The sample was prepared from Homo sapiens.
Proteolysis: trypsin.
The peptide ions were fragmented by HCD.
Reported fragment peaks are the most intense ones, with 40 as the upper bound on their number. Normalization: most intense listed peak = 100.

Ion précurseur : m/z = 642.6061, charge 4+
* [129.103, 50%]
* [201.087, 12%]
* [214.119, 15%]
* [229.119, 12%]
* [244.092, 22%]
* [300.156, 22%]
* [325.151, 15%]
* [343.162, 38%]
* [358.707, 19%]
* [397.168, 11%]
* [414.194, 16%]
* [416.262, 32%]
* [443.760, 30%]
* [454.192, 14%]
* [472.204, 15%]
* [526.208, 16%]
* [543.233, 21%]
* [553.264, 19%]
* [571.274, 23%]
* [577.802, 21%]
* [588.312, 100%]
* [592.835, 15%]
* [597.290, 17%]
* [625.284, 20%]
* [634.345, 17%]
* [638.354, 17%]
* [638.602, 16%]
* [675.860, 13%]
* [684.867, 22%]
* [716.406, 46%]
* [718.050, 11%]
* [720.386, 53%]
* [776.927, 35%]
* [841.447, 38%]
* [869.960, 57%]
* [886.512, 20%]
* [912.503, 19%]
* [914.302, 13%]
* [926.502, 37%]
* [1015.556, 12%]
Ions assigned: 201.087 = b2 | 214.119 = int. NV | 229.119 = int. EV | 244.092 = int. EN | 300.156 = int. LEG | 325.151 = int. VEN-H2O | 343.162 = int. VEN | 358.707 = y7 2+ | 416.262 = y4 | 443.760 = y9 2+ | 472.204 = int. EVEN | 577.802 = b10 2+ | 588.312 = y6 | 634.345 = b11 2+ | 638.354 = p-NH3 4+ | 638.602 = p-NH3 4+ isotope | 675.860 = b12-H2O 2+ | 684.867 = b12 2+ | 716.406 = y7 | 718.050 = b20 3+ | 720.386 = b13 2+ | 776.927 = b14 2+ | 841.447 = b15 2+ | 869.960 = b16 2+ | 886.512 = y9 | 926.502 = b17 2+ | 1015.556 = y10
Candidates, best first:
1. AERREVENVAITALEGLKGDLAGR (highly likely)
Elemental formula: C108H187N35O37
Error: +4.9 ppm
Explained intensity: 75%
Source protein: Creatine kinase S-type, mitochondrial (CKMT2, P17540)
Organism: Homo sapiens
Neutral mass: 2566.395 Da